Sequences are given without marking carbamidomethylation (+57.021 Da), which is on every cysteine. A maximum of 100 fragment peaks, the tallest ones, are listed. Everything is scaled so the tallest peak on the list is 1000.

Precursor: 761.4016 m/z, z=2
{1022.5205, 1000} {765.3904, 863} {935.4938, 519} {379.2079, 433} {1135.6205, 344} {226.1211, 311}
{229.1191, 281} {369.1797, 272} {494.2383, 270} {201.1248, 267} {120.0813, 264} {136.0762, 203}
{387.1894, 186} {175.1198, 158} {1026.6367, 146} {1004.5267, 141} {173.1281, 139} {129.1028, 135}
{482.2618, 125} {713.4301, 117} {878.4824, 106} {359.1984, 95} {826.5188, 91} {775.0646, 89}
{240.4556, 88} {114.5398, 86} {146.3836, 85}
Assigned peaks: imm. F at 120.0813; y1 at 175.1198; a2 at 201.1248; b2 at 229.1191; b4-H2O at 369.1797; y3 at 379.2079; b4 at 387.1894; b5-H2O at 482.2618; y4 at 494.2383; y7 at 765.3904; y8 at 878.4824; y9 at 935.4938; y10-H2O at 1004.5267; y10 at 1022.5205; y11 at 1135.6205
Shortlist:
1. DLGTLSGIGTLDGFR (prob. 0.99)
Calculated mass: 1520.7835 Da
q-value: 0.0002
From protein: Fibrinogen alpha chain (FGA, P02671)
Residues: 496-510
Species: Homo sapiens
Neutral mass: 1520.789 Da
Cleavage: one end was not made by the enzyme

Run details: The sample was sourced from Homo sapiens. The sample: material: hemodialysis membrane eluate; clinical group: end stage renal disease; treatment: hemodialysis; extract: chaotropic buffer elution; time: day 5; method: Orbitrap Exploris 480 with FAIMS. The digest was prepared with trypsin. Fragmentation by HCD.